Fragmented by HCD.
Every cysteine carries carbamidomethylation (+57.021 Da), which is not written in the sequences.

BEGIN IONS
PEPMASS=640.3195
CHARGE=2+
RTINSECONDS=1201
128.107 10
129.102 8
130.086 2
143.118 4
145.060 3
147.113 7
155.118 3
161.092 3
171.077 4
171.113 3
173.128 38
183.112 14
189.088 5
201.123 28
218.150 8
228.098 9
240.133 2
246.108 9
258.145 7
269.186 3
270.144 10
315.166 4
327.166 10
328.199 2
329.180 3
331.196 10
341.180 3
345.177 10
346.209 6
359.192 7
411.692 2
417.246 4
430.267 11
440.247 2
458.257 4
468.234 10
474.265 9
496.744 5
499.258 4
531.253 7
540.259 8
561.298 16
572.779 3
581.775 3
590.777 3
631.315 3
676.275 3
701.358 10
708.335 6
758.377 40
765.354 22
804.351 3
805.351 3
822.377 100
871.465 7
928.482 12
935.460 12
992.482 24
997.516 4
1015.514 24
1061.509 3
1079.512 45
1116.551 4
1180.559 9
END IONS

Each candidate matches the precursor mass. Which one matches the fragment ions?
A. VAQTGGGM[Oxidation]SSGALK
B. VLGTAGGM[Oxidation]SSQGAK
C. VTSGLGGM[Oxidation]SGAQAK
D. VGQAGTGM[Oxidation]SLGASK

Candidate C, VTSGLGGM[Oxidation]SGAQAK. Matched b and y ions by option: 5 for A, 4 for B, 20 for C and 4 for D.

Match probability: 0.99
Peaks accounted for:
822.38 → y9
1079.51 → y12
758.38 → y9-CH4SO
173.13 → a2
201.12 → b2
1015.51 → y12-CH4SO
992.48 → y11
765.35 → y8
561.30 → y6
183.11 → b2-H2O
935.46 → y10
928.48 → y11-CH4SO
430.27 → a5
270.14 → b3-H2O
701.36 → y8-CH4SO
327.17 → b4-H2O
345.18 → b4
468.23 → y10++
474.27 → y5
246.11 → int TSG
1180.56 → y13
228.10 → int TSG-H2O
540.26 → y12++
218.15 → y2
129.10 → y1-H2O
147.11 → y1
359.19 → int TSGL
531.25 → y12-H2O++
258.15 → int SGL
871.47 → y10-CH4SO
346.21 → y3
708.34 → y7
496.74 → y11++
189.09 → int TS
143.12 → int GL-CO
315.17 → int SGLG
458.26 → b5
171.08 → int TS-H2O
417.25 → y4
631.32 → parent-H2O++
161.09 → int TS-CO
329.18 → y3-NH3
171.11 → int GL
805.35 → y9-NH3
1061.51 → y12-H2O
581.78 → y13-H2O++
145.06 → int SG
328.20 → y3-H2O
411.69 → y9++
240.13 → int SGL-H2O
440.25 → b5-H2O
130.09 → y1-NH3